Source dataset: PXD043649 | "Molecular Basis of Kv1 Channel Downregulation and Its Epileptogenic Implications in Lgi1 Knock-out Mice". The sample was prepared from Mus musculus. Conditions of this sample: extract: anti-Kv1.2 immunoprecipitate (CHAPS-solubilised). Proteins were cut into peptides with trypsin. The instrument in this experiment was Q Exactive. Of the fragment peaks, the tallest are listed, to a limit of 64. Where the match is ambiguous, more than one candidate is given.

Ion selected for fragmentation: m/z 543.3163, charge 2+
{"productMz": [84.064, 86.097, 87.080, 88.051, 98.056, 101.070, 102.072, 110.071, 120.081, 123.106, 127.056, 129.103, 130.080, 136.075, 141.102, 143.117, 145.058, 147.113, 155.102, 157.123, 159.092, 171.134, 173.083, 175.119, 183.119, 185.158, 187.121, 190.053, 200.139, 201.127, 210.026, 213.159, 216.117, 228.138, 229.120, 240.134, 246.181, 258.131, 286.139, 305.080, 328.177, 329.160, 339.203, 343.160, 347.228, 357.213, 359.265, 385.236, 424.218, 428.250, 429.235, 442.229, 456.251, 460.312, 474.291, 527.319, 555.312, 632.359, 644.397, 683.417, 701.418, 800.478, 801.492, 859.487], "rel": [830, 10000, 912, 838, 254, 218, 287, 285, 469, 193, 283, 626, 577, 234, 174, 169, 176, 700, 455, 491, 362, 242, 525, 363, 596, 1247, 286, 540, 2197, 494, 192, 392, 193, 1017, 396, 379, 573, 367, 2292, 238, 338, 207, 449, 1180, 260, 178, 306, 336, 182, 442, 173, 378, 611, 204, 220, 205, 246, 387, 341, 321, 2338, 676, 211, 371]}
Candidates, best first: {"GDLVGGLDIVK": "high"}
Mods: none; Cleavages seen: 7 of 10; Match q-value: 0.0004; Source protein: Glutaredoxin-3 (Glrx3, Q9CQM9); Neutral mass: 1084.618 Da; Order taken from the database: G1-L3, G6-L7
Identified fragments: 86.10 = immonium L/I; 129.10 = y1-H2O; 145.06 = a2; 147.11 = y1; 213.16 = int. LV; 229.12 = int. DL; 246.18 = y2; 286.14 = b3; 343.16 = int. GGLD; 359.27 = y3; 424.22 = b5-H2O; 442.23 = b5; 474.29 = y4; 644.40 = y6; 701.42 = y7